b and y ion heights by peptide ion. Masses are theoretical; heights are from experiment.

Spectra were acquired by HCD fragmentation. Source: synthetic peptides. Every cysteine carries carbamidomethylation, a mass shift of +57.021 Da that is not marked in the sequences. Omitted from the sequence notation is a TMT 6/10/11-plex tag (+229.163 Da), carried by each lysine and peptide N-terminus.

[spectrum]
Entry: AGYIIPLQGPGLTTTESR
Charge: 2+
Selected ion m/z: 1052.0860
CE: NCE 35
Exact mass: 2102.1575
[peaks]
m=175.1190 h=6 "y1"
m=262.1510 h=13 "y2"
m=301.2073 h=12 "b1"
m=358.2288 h=14 "b2"
m=391.1936 h=2 "y3"
m=492.2412 h=2 "y4"
m=521.2921 h=60 "b3"
m=593.2889 h=4 "y5"
m=634.3762 h=79 "b4"
m=678.8595 h=1 "y13(2+)"
m=694.3366 h=4 "y6"
m=747.4603 h=59 "b5"
m=807.4207 h=1 "y7"
m=844.5130 h=2 "b6"
m=864.4421 h=1 "y8"
m=957.5970 h=6 "b7"
m=961.4949 h=8 "y9"
m=1018.5164 h=18 "y10"
m=1085.6556 h=6 "b8"
m=1142.6771 h=3 "b9"
m=1146.5750 h=7 "y11"
m=1259.6591 h=5 "y12"
m=1356.7118 h=100 "y13"
m=1469.7958 h=20 "y14"
m=1582.8799 h=10 "y15"
m=1745.9432 h=3 "y16"
m=1802.9647 h=7 "y17"
m=1929.0531 h=2 "b17"

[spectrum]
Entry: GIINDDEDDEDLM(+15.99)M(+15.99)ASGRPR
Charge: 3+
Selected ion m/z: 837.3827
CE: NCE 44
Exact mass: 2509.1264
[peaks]
m=175.1190 h=34 "y1"
m=243.1508 h=21 "y4(2+)"
m=272.1717 h=46 "y2"
m=286.6668 h=7 "y5(2+)"
m=287.1917 h=65 "b1"
m=322.1854 h=11 "y6(2+)"
m=400.2757 h=100 "b2"
m=428.2728 h=2 "y3"
m=485.2943 h=5 "y4"
m=513.3598 h=52 "b3"
m=627.4027 h=25 "b4"
m=643.3634 h=7 "y6"
m=742.4297 h=33 "b5"
m=857.4566 h=37 "b6"
m=986.4992 h=8 "b7"
m=1101.5261 h=9 "b8"
m=1216.5531 h=10 "b9"
m=1345.5957 h=2 "b10"
m=1460.6227 h=8 "b11"

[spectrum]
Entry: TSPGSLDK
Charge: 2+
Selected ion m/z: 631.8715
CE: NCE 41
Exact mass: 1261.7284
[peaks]
m=331.2179 h=46 "b1"
m=376.2757 h=100 "y1"
m=418.2499 h=52 "b2"
m=491.3027 h=24 "y2"
m=572.3242 h=4 "b4"
m=604.3867 h=12 "y3"
m=659.3562 h=16 "b5"
m=691.4188 h=14 "y4"
m=748.4402 h=14 "y5"
m=772.4402 h=8 "b6"
m=845.4930 h=63 "y6"
m=887.4672 h=33 "b7"
m=932.5250 h=25 "y7"

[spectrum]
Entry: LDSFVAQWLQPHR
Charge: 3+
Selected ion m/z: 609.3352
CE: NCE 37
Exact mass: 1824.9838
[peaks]
m=175.1190 h=23 "y1"
m=205.1190 h=3 "y3(2+)"
m=312.1779 h=5 "y2"
m=343.2543 h=4 "b1"
m=409.2306 h=56 "y3"
m=458.2812 h=14 "b2"
m=537.2892 h=27 "y4"
m=545.3132 h=35 "b3"
m=650.3733 h=48 "y5"
m=692.3817 h=100 "b4"
m=791.4501 h=55 "b5"
m=836.4526 h=47 "y6"
m=862.4872 h=34 "b6"
m=964.5112 h=19 "y7"
m=990.5458 h=36 "b7"
m=1035.5482 h=18 "y8"
m=1134.6167 h=1 "y9"
m=1176.6251 h=3 "b8"
m=1289.7091 h=1 "b9"